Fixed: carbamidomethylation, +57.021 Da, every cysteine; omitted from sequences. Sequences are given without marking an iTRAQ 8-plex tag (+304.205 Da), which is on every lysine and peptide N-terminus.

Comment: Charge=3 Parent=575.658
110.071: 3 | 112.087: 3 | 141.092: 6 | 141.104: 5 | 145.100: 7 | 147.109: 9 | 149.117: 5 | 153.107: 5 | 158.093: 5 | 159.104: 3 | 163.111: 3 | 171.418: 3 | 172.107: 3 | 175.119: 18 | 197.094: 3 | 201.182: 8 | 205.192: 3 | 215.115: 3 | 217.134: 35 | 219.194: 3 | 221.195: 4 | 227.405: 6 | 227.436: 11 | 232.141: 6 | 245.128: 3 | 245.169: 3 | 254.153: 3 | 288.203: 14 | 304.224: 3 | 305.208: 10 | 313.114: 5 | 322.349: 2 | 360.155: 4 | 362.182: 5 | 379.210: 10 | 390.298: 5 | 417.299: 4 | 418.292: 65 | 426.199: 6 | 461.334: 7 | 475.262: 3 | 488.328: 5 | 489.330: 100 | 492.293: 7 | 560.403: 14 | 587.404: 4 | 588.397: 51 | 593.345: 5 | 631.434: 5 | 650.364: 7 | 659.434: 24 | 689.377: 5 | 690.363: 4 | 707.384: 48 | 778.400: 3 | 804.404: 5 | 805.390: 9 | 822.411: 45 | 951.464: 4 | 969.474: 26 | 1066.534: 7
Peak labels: 112.09 imm R-NH3; 158.09 y1-NH3; 175.12 y1; 215.12 y2-NH3; 217.13 internal PF-CO; 232.14 y2; 245.13 internal PF; 360.16 internal PFN(deam); 362.18 y3-NH3; 379.21 y3; 390.30 a1; 418.29 b1; 461.33 a2; 475.26 y4-NH3; 489.33 b2; 492.29 y4; 560.40 a3; 588.40 b3; 593.35 y5; 650.36 y6; 659.43 b4; 689.38 y7-H2O; 690.36 y7-NH3; 707.38 y7; 804.40 y8-H2O; 805.39 y8-NH3; 822.41 y8; 951.46 y9-H2O; 969.47 y9; 1066.53 y10
Best candidate: LAVAPFN(deam)GGTLFGR
Chance of being right: 0.99
Calculated monoisotopic mass: 1723.9564 Da; Matched intensity: 78%; Bond coverage: 13 of 13; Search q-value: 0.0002; Species: Capra hircus

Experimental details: The sample analysed here came from Capra hircus. Recorded for this sample: strain: Anhui white goat; material: ovary; itraq mix: prepubertal and pubertal ovaries. The enzyme used for digestion was trypsin. Instrument: Q Exactive HF.